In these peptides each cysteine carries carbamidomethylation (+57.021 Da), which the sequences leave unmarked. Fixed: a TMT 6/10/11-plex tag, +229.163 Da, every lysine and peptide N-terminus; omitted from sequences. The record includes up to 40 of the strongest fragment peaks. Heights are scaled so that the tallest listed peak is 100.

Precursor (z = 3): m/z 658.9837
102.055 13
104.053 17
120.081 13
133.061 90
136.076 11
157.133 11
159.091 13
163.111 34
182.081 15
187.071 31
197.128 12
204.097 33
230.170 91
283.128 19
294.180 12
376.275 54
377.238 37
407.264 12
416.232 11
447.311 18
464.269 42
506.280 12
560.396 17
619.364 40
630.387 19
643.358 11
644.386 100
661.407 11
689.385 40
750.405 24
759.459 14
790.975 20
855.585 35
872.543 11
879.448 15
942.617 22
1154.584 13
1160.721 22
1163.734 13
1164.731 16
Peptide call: FELMEGSGSTM(ox)TAALAN
Match confidence: fairly confident, 90%
Mods: oxidation on M11 | Theoretical neutral mass: 1973.9277 Da | Bond coverage: 7 of 16 | Order not fixed by the main ion series: G6-L15
What each peak is: y_1 at 133.061 | y_2 at 204.097 | b_1 at 377.238 | b_2 at 506.280 | b_3 at 619.364 | b_4 at 750.405 | b_5 at 879.448 | y_2-17 at 187.071 | Imm-E at 102.055 | Imm-M at 104.053 | Imm-F at 120.081 | whole tag at 230.170

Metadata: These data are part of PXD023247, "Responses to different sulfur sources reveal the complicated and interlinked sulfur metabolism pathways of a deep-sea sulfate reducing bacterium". Organism(s): Oceanidesulfovibrio marinus. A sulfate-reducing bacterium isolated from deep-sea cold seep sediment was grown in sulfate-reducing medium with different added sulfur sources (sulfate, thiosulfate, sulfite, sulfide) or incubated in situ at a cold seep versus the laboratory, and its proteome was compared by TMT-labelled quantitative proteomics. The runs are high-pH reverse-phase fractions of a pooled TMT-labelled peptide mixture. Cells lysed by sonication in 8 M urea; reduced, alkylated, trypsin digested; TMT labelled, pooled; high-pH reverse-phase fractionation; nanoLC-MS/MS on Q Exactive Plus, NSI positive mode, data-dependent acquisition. Recorded for this sample: run type: fraction series; strain: CS1; material: cells. Enzyme used for proteolysis: trypsin. Instrument and fragmentation method: Q Exactive Plus, HCD.